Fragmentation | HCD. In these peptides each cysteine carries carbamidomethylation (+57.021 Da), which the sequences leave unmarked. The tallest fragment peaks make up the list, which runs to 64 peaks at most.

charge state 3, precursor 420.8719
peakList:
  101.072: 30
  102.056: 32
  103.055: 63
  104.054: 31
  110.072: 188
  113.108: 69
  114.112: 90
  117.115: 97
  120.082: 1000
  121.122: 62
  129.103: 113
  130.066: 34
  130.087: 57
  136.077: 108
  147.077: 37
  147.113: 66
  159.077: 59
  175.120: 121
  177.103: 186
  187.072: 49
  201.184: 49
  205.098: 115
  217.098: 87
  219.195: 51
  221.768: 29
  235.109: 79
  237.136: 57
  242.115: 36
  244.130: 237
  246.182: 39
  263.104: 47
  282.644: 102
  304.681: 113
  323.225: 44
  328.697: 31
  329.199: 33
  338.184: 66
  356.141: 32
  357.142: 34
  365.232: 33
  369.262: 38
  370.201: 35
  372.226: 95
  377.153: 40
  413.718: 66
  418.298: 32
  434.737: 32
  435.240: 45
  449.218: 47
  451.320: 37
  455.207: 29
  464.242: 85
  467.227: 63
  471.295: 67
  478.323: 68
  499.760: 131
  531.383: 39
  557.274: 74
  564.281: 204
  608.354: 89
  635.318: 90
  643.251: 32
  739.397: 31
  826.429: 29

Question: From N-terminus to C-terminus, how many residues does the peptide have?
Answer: Length: 11 residues.

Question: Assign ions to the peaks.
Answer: 101.072 is imm(Q), 104.054 is imm(M), 110.072 is imm(H), 120.082 is imm(F), 147.077 is y1+, 159.077 is internal DA-CO, 187.072 is internal DA, 235.109 is a2+, 237.136 is internal HV, 244.130 is y2+, 263.104 is b2+, 304.681 is y5++, 356.141 is internal SMH, 365.232 is internal HVK, 370.201 is y6++, 372.226 is y3+, 413.718 is y7++, 455.207 is internal SMHV, 464.242 is y8++, 471.295 is y4+, 499.760 is y9++, 557.274 is y10++, 608.354 is y5+, 739.397 is y6+, 826.429 is y7+

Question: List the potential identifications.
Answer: FDATSMHVKPQ - 99%